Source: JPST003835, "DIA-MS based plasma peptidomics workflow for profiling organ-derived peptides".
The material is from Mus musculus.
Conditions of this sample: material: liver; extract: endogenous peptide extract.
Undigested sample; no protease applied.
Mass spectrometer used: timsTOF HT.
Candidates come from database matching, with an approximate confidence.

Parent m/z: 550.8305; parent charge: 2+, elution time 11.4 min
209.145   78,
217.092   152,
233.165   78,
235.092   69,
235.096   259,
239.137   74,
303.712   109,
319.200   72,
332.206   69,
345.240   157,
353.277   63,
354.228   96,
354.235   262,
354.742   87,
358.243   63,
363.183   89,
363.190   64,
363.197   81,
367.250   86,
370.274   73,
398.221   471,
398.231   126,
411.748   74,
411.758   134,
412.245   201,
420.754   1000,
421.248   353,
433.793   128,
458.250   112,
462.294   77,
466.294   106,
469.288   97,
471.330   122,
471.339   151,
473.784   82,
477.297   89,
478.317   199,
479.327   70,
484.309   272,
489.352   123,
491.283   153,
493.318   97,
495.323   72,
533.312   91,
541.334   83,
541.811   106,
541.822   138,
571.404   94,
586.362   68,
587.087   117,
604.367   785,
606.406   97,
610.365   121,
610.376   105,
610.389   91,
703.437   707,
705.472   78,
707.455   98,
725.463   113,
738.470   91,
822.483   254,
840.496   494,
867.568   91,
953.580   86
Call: FIHVLKKTD
How sure: near certain
Modified residues: none | Molecular formula: C52H85N13O13 | Mass error: +6.8 ppm | Matched intensity: 55% | Bond coverage: 8 of 8 | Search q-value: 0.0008 | From protein: Glycine N-methyltransferase (Gnmt, Q9QXF8)
Identified fragments:
ion	m/z
a(2)	233.165
y(2)	235.092
internal KKT	358.243
y(3)	363.190
b(3)	398.221
y(7)-H2O(2+)	411.748
y(7)-NH3(2+)	412.245
y(7)(2+)	420.754
b(7)(2+)	433.793
internal LKKT	471.330
y(8)(2+)	477.297
internal HVLK	478.317
b(8)(2+)	484.309
y(4)	491.283
p-H2O(2+)	541.822
y(5)-H2O	586.362
y(5)	604.367
b(5)	610.376
y(6)	703.437
b(6)	738.470
y(7)-H2O	822.483
y(7)	840.496
y(8)	953.580